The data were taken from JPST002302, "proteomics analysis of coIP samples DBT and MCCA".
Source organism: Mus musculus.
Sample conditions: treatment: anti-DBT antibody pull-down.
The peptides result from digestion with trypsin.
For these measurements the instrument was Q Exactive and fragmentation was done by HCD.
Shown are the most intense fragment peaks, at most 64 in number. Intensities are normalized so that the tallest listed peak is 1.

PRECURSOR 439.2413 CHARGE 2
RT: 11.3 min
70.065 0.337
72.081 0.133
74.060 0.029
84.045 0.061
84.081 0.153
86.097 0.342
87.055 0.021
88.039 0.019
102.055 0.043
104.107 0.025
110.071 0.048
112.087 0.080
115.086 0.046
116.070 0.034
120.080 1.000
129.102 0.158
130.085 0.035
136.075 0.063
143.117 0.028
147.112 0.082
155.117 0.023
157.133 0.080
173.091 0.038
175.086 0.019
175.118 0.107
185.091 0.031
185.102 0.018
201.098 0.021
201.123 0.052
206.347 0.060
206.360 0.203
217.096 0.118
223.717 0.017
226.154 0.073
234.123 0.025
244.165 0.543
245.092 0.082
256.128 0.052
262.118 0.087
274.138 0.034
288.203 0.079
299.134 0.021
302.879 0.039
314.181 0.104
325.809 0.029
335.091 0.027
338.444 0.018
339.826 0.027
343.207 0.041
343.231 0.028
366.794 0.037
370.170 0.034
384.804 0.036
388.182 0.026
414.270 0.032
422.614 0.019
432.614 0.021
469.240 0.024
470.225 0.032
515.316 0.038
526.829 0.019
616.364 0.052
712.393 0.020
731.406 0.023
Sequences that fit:
1) FNTTAVPK, 99%
Modifications: none
Elemental formula: C40H64N10O12
Monoisotopic mass: 876.4705 Da
Explained intensity: 59%
Backbone bonds with an ion: 6 of 7
From protein: Myozenin-2 (Myoz2, Q9JJW5)
Ion assignments: 147.112 y1 | 244.165 y2 | 343.231 y3 | 414.270 y4 | 515.316 y5 | 616.364 y6 | 262.118 b2 | 129.102 y1-H2O | 130.085 y1-NH3 | 226.154 y2-H2O | 712.393 y7-H2O | 245.092 b2-NH3 | 234.123 a2 | 173.091 internal TA | 256.128 internal TTA-H2O | 274.138 internal TTA | 388.182 internal NTTA | 70.065 immonium P | 72.081 immonium V | 74.060 immonium T | 84.081 immonium K-NH3 | 87.055 immonium N | 120.080 immonium F